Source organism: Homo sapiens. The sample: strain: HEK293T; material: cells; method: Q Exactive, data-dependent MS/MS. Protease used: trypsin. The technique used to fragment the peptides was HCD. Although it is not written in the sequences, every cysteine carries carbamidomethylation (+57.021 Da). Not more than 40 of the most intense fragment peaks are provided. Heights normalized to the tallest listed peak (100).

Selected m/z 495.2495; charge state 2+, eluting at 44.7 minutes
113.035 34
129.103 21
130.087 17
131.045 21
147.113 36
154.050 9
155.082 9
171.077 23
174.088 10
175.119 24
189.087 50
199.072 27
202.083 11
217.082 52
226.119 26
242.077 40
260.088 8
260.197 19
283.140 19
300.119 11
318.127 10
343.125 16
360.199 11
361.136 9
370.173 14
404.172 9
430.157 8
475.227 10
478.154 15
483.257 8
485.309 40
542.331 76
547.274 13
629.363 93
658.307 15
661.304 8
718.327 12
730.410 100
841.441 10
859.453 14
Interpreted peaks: 730.410 -> y7, 629.363 -> y6, 542.331 -> y5, 189.087 -> internal-TS, 485.309 -> y4, 242.077 -> b2-H2O, 147.113 -> y1, 226.119 -> internal-PQ, 171.077 -> internal-TS-H2O, 131.045 -> b1, 129.103 -> y1-H2O, 283.140 -> internal-GPQ, 260.197 -> y2, 130.087 -> y1-NH3, 343.125 -> b3-H2O, 859.453 -> y8, 370.173 -> internal-SGPQ, 841.441 -> y8-H2O, 361.136 -> b3, 155.082 -> internal-GP, 260.088 -> b2, 430.157 -> b4-H2O
Hits: {"(+43.01)-SETSGPQIK": 0.99}
Taxon: Homo sapiens
Precursor neutral mass: 988.484 Da
Order taken from the database: P6-Q7